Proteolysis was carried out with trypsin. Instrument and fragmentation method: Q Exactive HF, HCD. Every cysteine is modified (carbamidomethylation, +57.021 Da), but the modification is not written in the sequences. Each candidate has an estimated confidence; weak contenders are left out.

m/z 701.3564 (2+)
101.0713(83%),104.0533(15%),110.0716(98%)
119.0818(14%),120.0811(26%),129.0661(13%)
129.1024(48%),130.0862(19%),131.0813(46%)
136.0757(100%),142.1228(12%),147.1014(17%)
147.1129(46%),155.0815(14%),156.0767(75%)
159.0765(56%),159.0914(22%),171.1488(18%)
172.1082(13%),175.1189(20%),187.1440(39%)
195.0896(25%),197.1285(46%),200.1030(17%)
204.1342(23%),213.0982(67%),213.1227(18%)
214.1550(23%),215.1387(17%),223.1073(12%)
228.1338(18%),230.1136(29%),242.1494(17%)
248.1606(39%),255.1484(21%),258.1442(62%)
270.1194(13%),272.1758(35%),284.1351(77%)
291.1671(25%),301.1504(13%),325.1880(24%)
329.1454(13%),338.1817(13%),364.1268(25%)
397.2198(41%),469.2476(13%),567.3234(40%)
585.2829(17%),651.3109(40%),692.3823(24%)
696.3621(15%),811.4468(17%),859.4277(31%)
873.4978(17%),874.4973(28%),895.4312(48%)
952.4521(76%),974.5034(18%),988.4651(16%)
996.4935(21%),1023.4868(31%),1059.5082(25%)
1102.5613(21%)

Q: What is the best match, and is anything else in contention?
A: LTQAEYEGLIAGH
Reliability: 0.99

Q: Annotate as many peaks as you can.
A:
m/z 156.0767: y1
m/z 213.0982: y2
m/z 284.1351: y3
m/z 397.2198: y4
m/z 567.3234: y6
m/z 696.3621: y7
m/z 859.4277: y8
m/z 988.4651: y9
m/z 1059.5082: y10
m/z 215.1387: b2
m/z 585.2829: y11-H2O++
m/z 197.1285: b2-H2O
m/z 325.1880: b3-H2O
m/z 187.1440: a2
m/z 242.1494: IAG internal
m/z 301.1504: TQA internal
m/z 329.1454: QAE internal
m/z 101.0713: immonium Q
m/z 110.0716: immonium H
m/z 136.0757: immonium Y